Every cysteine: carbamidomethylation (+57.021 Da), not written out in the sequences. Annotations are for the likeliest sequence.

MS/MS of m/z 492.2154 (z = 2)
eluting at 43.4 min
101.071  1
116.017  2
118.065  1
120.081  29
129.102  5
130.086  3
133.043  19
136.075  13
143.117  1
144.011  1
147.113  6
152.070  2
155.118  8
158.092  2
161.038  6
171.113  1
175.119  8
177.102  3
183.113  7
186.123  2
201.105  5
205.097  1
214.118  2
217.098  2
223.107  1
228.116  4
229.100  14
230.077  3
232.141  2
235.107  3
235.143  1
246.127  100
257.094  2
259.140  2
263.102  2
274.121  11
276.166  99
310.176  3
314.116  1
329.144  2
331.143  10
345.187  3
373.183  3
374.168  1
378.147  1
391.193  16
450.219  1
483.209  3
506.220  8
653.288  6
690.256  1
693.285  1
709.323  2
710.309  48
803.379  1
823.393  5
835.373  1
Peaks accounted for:
- 175.119: y1+
- 276.166: y2+
- 391.193: y3+
- 506.220: y4+
- 653.288: y5+
- 710.309: y6+
- 823.393: y7+
- 274.121: b2+
- 331.143: b3+
- 158.092: y1-NH3+
- 259.140: y2-NH3+
- 373.183: y3-H2O+
- 374.168: y3-NH3+
- 693.285: y6-NH3+
- 690.256: b6-H2O+
- 133.043: a1+
- 246.127: a2+
- 483.209: prec-H2O++
- 143.117: LG-CO internal
- 171.113: LG internal
- 177.102: GF-CO internal
- 205.097: GF internal
- 235.107: FD-CO internal
- 263.102: FD internal
- 120.081: imm F
Candidate sequences: {"CLGFDN(+0.98)TR": "99%"}
PTMs: deamidation on N6; Molecular formula: C40H62N12O15S; Precursor mass error: -1.6 ppm; Intensity explained: 78%; Cleavages seen: 7 of 7

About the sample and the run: Sample organism: Marchantia polymorpha. Conditions of this sample: run type: fraction series; material: thallus with rhizoids; pooled conditions: Tak-1, Tak-2, Mpfer-1, Mpmri-1; extract: strong cation exchange fractionation; fraction: SCX fraction 6. Proteolysis: trypsin. Spectra were acquired by HCD fragmentation; the instrument was Q Exactive Plus.